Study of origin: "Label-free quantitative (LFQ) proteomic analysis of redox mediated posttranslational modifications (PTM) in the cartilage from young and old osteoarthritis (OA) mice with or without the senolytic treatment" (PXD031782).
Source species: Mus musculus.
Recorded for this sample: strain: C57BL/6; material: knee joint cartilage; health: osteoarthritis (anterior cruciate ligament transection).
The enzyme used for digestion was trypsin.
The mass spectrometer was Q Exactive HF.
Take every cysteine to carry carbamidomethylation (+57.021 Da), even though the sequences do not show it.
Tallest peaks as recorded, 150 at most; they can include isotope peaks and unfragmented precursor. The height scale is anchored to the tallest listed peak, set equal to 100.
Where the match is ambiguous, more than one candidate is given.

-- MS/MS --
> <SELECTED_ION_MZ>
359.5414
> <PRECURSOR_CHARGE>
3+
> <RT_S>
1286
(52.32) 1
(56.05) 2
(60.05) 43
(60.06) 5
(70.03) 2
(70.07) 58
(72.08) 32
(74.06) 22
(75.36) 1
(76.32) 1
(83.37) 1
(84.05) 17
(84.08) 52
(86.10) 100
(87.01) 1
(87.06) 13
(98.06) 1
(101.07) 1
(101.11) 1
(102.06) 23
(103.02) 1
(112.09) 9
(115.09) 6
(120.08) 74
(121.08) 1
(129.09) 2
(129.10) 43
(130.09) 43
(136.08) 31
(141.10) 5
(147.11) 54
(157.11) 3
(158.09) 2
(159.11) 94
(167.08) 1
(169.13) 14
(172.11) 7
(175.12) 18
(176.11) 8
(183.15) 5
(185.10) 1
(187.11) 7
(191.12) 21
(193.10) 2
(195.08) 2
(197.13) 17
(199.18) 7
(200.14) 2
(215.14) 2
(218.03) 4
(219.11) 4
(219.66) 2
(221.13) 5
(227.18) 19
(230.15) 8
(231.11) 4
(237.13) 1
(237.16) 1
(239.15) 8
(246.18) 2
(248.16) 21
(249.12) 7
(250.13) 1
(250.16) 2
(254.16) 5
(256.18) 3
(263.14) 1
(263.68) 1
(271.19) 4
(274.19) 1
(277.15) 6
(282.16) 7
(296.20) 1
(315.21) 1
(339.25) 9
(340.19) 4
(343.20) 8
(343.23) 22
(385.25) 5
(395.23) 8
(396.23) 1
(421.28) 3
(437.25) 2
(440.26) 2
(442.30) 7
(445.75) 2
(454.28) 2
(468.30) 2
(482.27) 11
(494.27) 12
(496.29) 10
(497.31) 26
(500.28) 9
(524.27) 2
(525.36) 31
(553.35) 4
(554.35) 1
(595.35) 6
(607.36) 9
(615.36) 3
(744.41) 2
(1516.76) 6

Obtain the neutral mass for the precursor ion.
It comes to 1075.602 Da, via (m/z − 1.00728) × 3.

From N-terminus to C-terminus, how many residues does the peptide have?
9 residues long.

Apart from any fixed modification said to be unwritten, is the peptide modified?
No, nothing to report.

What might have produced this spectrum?
SVRPLEFTK (prob. 99%)

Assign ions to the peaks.
60.05 a1+, 70.07 imm P, 72.08 imm V, 74.06 y1++, 84.05 imm E-H2O, 84.08 imm K-NH3, 86.10 imm L/I, 101.11 imm K, 102.06 imm E, 112.09 imm R-NH3, 120.08 imm F, 121.08 imm F 13C, 129.10 y1-H2O+, 130.09 y1-NH3+, 147.11 y1+, 159.11 a2+, 172.11 b3++, 187.11 b2+, 221.13 int FT-CO, 230.15 y2-H2O+, 231.11 int FT-H2O, 248.16 y2+, 249.12 int FT, 250.13 int FT 13C, 254.16 int RP, 256.18 int VR, 315.21 a3+, 340.19 int PLE, 343.20 b3+, 395.23 y3+, 396.23 y3+ 13C, 437.25 y7-NH3++, 440.26 b4+, 445.75 y7++, 496.29 int RPLE, 524.27 y4+, 553.35 b5+, 554.35 b5+ 13C

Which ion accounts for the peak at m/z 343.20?
Ion: b3+. m/z: 343.20. Corresponds to the first 3 residues (SVR), charge 1+.

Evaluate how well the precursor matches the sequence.
The error is -0.2 ppm relative to the theoretical m/z of 359.5415.